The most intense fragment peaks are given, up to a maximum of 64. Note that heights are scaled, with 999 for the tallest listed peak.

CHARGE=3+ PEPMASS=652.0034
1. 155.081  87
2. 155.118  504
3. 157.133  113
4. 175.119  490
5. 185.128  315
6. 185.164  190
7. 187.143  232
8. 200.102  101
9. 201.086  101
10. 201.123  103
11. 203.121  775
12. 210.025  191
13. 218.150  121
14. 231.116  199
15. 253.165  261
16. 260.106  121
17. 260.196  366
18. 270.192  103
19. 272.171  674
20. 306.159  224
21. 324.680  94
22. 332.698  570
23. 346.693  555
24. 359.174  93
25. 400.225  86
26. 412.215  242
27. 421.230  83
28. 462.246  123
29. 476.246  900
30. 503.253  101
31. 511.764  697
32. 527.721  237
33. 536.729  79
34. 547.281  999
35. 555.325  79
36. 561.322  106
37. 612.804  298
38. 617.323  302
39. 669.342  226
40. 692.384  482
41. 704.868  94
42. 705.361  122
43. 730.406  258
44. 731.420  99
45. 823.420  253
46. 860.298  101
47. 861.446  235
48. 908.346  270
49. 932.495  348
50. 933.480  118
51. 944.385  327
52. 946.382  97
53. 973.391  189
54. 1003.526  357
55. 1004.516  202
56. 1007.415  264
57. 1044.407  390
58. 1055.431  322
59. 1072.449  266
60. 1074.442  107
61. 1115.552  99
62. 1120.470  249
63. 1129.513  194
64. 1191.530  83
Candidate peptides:
  LRPSTHMQAAMLAEQAAK - 0.99
Modified residues: none
Calculated mass: 1952.9924 Da
From protein: Branched-chain amino acid ABC transporter, periplasmic substrate-binding protein (SPO0825, Q5LV77)
Protein positions: 178-195
Protein's organism: Ruegeria pomeroyi
Residues the ladder does not order: L1-R2, P3-T5, E14-A16, A17-K18
Peak assignments:
| m/z | ion |
|---|---|
| 547.281 | b10^2 |
| 476.246 | b8^2 |
| 511.764 | b9^2 |
| 346.693 | b6^2 |
| 175.119 | b3-H2O^2 |
| 692.384 | b6 |
| 1003.526 | y10 |
| 932.495 | y9 |
| 185.128 | internal LA |
| 617.323 | y6 |
| 612.804 | b11^2 |
| 253.165 | b2-NH3 |
| 730.406 | y7 |
| 823.420 | b7 |
| 412.215 | b7^2 |
| 861.446 | y8 |
| 669.342 | b12^2 |
| 1004.516 | b9-H2O |
| 218.150 | y2 |
| 260.106 | internal MQ |
| 933.480 | b8-H2O |
| 157.133 | internal LA-CO |
| 201.123 | y2-NH3 |
| 270.192 | b2 |
| 503.253 | b9-NH3^2 |
| 201.086 | internal AE |
| 200.102 | internal QA |
| 704.868 | b13^2 |
| 400.225 | y4-NH3 |
| 555.325 | b5 |

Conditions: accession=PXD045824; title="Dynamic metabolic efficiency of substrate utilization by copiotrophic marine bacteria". The study covers Alteromonas macleodii and Ruegeria pomeroyi DSS-3. Experimental condition: strain: DSS-3; material: cells; medium: acetate. The peptides result from digestion with trypsin. The spectra were recorded on Orbitrap Fusion.